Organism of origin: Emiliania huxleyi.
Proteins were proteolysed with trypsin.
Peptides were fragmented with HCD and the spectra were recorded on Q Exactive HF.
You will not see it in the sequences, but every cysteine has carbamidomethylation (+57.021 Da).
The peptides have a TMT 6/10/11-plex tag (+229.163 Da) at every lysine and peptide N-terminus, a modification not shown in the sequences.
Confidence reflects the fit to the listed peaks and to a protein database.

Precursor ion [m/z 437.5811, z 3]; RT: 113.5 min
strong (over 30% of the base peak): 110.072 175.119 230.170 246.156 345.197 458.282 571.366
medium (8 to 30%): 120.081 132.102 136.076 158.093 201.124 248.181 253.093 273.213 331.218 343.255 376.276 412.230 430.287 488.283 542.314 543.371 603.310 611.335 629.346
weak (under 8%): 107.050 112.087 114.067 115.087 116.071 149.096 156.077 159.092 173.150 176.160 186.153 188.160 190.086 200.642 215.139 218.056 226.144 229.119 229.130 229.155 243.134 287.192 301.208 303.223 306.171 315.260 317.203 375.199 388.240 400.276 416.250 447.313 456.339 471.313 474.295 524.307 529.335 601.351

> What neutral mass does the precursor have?
1309.721 Da, calculated as (m/z − 1.00728) × 3.

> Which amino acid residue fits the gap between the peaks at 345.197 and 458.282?
Taking the difference yields 113.085, in agreement with leucine or isoleucine (L/I), residue mass 113.084.

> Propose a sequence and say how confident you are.
1) DLLHDIEAR	almost certain

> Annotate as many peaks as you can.
110.072 = Imm-H | 112.087 = Imm-R-NH3 | 158.093 = y1-NH3 | 175.119 = y1 | 201.124 = internal-DI-CO | 215.139 = internal-IE-CO | 229.119 = internal-DI | 229.130 = y2-NH3 | 230.170 = intact tag | 243.134 = internal-IE | 246.156 = y2 | 253.093 = internal-HD | 317.203 = a1 | 345.197 = b1 | 375.199 = y3 | 412.230 = b5++ | 430.287 = a2 | 458.282 = b2 | 488.283 = y4 | 543.371 = a3 | 571.366 = b3 | 603.310 = y5

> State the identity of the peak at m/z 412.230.
It is b5++ at m/z 412.230: the first 5 residues (DLLHD), charge 2+.

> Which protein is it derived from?
leucine--tRNA ligase (EHUX00137_LOCUS42595, A0A7S3X1V1), residues 24 to 32 (other genes whose proteins hold it: 5).